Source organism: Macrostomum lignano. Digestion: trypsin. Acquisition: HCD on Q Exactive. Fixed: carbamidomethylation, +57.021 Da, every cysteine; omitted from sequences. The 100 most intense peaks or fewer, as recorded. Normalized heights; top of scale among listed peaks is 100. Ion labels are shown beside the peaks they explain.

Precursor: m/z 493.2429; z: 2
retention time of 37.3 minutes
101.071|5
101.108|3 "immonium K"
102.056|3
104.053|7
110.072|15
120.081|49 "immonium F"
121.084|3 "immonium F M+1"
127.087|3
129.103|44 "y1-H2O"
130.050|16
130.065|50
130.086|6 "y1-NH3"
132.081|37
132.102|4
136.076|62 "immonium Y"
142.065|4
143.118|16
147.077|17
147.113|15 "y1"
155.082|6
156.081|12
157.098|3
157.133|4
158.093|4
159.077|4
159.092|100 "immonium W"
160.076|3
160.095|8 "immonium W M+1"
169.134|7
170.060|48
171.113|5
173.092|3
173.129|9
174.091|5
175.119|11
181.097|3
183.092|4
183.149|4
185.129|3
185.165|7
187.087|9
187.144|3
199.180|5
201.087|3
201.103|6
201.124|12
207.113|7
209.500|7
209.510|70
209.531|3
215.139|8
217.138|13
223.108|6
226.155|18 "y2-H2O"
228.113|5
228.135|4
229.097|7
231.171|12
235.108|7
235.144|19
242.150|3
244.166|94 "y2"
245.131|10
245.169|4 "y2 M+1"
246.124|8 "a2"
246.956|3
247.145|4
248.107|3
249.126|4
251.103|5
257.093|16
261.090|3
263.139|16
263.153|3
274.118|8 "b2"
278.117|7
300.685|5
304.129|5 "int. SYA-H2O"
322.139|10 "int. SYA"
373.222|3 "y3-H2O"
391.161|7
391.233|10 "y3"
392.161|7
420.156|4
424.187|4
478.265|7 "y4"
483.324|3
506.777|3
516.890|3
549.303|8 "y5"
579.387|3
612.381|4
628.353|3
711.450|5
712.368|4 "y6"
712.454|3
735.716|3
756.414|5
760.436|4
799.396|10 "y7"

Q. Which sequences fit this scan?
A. WSYASFPK (prob. 0.99)

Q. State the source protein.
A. Carboxylesterase type B domain-containing protein (BOX15_Mlig018316g3, A0A267G2Z9), residues 1216 to 1223; the same sequence is also encoded elsewhere (other genes: 4).

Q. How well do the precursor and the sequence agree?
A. Error +0.7 ppm vs. calculated m/z 493.2425.